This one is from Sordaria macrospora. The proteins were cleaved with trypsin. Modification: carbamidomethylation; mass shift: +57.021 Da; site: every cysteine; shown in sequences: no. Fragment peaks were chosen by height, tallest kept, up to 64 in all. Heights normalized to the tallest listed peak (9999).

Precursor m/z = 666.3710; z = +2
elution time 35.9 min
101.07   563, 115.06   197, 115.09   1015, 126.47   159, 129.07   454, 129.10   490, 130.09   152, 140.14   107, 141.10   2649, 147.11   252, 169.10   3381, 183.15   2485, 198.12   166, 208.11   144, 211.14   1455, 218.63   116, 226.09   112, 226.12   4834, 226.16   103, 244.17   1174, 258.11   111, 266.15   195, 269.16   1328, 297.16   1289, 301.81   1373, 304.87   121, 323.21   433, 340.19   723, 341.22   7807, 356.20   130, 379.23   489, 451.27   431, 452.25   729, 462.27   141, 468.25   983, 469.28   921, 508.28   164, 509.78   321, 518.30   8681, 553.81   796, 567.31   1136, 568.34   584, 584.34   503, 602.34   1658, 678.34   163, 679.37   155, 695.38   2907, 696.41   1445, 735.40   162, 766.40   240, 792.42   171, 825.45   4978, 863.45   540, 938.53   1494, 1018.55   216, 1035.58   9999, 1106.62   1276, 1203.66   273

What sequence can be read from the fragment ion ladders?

Precursor at m/z 666.3710 and 2+, hence neutral mass 1330.727 Da.

y ladder (C-terminus first), start = water + proton (19.018):
y1 147.11: +128.09 = K
y2 244.17: +97.06 = P
y3 341.22: +97.05 = P
y4 469.28: +128.06 = Q
y5 568.34: +99.06 = V
y6 696.41: +128.07 = Q
y7 825.45: +129.04 = E
y8 938.53: +113.08 = L/I
y9 1035.58: +97.05 = P
y10 1106.62: +71.04 = A
Last y ion to MH+: 225.11 = a gap consistent with P + Q

We read the b series from the N-terminus, starting from a proton (1.007):
b 129.07: +128.06 = a gap consistent with Q, or A + G
b 226.12: +97.05 = P
b 297.16: +71.04 = A

These singly charged ions give only part of the sequence: (128.06 Da)PAPLEQVQPPK. L stands for leucine or isoleucine, which have the same mass.

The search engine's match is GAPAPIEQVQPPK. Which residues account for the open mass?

128.06 Da is GA, whose residues add up to 128.059.
The peptide's calculated mass is 1330.725 Da.

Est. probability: 99%
Fragment annotation:
101.07 a2
129.07 b2
129.10 y1-18
130.09 y1-17
141.10 AP-28 internal
147.11 y1
169.10 AP internal
183.15 PI-28 internal
198.12 a3
208.11 b3-18
211.14 PI internal
226.12 b3
226.16 y2-18
244.17 y2
258.11 EQ internal
266.15 PAP internal
269.16 a4
297.16 b4
323.21 y3-18
340.19 PIE internal
341.22 y3
379.23 PAPI internal
451.27 y4-18
452.25 y4-17
468.25 PIEQ internal
469.28 y4
509.78 y9-17^2
518.30 y9^2
553.81 y10^2
567.31 PIEQV internal
568.34 y5
602.34 y11^2
679.37 y6-17
695.38 PIEQVQ internal
696.41 y6
825.45 y7
938.53 y8
1035.58 y9
1106.62 y10